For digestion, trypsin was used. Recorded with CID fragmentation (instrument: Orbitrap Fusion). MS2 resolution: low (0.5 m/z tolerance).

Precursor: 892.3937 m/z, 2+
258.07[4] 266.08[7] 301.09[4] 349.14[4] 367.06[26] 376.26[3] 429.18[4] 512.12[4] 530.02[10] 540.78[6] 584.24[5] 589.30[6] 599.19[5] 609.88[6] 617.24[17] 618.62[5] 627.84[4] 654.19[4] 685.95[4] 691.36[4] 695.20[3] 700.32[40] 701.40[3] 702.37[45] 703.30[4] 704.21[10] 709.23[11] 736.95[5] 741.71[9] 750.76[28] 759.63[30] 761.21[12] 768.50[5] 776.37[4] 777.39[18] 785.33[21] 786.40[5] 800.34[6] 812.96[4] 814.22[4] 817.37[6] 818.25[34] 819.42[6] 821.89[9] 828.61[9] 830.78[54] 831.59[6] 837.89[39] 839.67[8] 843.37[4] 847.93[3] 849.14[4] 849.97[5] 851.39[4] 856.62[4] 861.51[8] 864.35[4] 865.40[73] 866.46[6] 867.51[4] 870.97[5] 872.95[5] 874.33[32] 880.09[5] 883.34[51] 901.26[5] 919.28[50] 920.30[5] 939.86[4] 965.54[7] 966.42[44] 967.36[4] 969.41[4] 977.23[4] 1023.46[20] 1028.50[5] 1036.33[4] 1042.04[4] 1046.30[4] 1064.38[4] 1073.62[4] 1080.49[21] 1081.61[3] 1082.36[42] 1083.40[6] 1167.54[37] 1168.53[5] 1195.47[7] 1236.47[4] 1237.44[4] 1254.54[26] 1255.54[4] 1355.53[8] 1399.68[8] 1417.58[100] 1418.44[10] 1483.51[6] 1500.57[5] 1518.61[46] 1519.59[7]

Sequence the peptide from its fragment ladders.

Precursor: m/z 892.3937; charge: 2+; neutral mass: 1782.773 Da.

y ladder, starting at 19.018 for water plus a proton, read from the C-terminus:
y2 266.08: +247.06 = possibly C(+57.02) + S
y3 367.06: +100.98 = T
y4 530.02: +162.96 = Y
y5 617.24: +87.22 = S
y6 704.21: +86.97 = S
y7 761.21: +57.00 = G
y8 818.25: +57.04 = G
y9 919.28: +101.03 = T
y10 1082.36: +163.08 = Y
y11 1195.47: +113.11 = L/I
y12 1355.53: +160.06 = C(+57.02)
y13 1483.51: +127.98 = Q
Between the last y ion and the whole peptide (MH+): 300.27 = A with the terminal +229.16

b series, reading in from the N-terminus, initial value a proton (1.007):
b1 301.09: +300.08 = A with the terminal +229.16
b2 429.18: +128.09 = Q
b3 589.30: +160.12 = C(+57.02)
b4 702.37: +113.07 = L/I
b5 865.40: +163.03 = Y
b6 966.42: +101.02 = T
b7 1023.46: +57.04 = G
b8 1080.49: +57.03 = G
b9 1167.54: +87.05 = S
b10 1254.54: +87.00 = S
b11 1417.58: +163.04 = Y
b12 1518.61: +101.03 = T
Remaining mass between the last b ion and MH+ - H2O: 247.16 = possibly C(+57.02) + S

That gives (tmt)-AQC(cam)LYTGGSSYT[247.06 Da]; these steps do not settle the rest. Leu and Ile weigh the same, so both are written L.

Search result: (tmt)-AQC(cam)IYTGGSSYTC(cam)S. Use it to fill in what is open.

C(cam)S weighs 247.063, for the gap of 247.06.
Total: 1782.776 Da calculated, 1782.773 Da from the precursor.

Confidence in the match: 0.99
Peak labels: 266.08 y2, 301.09 b1, 349.14 y3-H2O, 367.06 y3, 429.18 b2, 512.12 y4-H2O, 530.02 y4, 589.30 b3, 599.19 y5-H2O, 617.24 y5, 702.37 b4, 703.30 b4 isotope, 704.21 y6, 761.21 y7, 818.25 y8, 819.42 y8 isotope, 865.40 b5, 866.46 b5 isotope, 883.34 prec-H2O 2+, 901.26 y9-H2O, 919.28 y9, 920.30 y9 isotope, 966.42 b6, 967.36 b6 isotope, 1023.46 b7, 1064.38 y10-H2O, 1080.49 b8, 1081.61 b8 isotope, 1082.36 y10, 1083.40 y10 isotope, 1167.54 b9, 1168.53 b9 isotope, 1195.47 y11, 1236.47 b10-H2O, 1254.54 b10, 1255.54 b10 isotope, 1355.53 y12, 1399.68 b11-H2O, 1417.58 b11, 1418.44 b11 isotope, 1483.51 y13, 1500.57 b12-H2O, 1518.61 b12, 1519.59 b12 isotope